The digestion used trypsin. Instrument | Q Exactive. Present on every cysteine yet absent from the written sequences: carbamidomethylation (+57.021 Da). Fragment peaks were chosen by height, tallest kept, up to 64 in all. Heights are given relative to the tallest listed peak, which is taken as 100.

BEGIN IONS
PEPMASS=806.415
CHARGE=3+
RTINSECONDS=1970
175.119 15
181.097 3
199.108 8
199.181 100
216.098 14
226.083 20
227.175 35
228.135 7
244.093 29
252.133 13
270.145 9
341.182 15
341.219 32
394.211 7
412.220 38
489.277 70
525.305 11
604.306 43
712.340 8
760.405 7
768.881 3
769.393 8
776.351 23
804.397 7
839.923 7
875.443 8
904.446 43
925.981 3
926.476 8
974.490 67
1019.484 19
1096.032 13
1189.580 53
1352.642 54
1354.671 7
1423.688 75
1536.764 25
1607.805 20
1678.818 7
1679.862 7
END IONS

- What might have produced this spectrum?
  IINEPTAAAIAYGLDKGDDGKER
Assignment confidence: very strong, 99%

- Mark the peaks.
  175.119,y1
181.097,internal-PT-H2O
199.108,internal-PT
199.181,a2
216.098,internal-NE-CO
226.083,internal-NE-H2O
227.175,b2
228.135,internal-IN
244.093,internal-NE
252.133,internal-PTA-H2O
270.145,internal-PTA
341.182,internal-PTAA
341.219,b3
412.220,internal-PTAAA
489.277,y4
525.305,internal-PTAAAI
604.306,y5
712.340,y13++
768.881,y14++
776.351,y7
804.397,y15++
839.923,y16++
875.443,y17++
904.446,y8
974.490,y19++
1019.484,y9
1096.032,y21++
1189.580,y11
1352.642,y12
1423.688,y13
1536.764,y14
1607.805,y15
1678.818,y16

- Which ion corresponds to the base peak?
  m/z 199.181 corresponds to a2, i.e. the first 2 residues (II), charge 1+, minus CO.

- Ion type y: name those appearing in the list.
  y1, y4, y5, y7, y8, y9, y11, y12, y13, y14, y15, y16, y17, y19 and y21.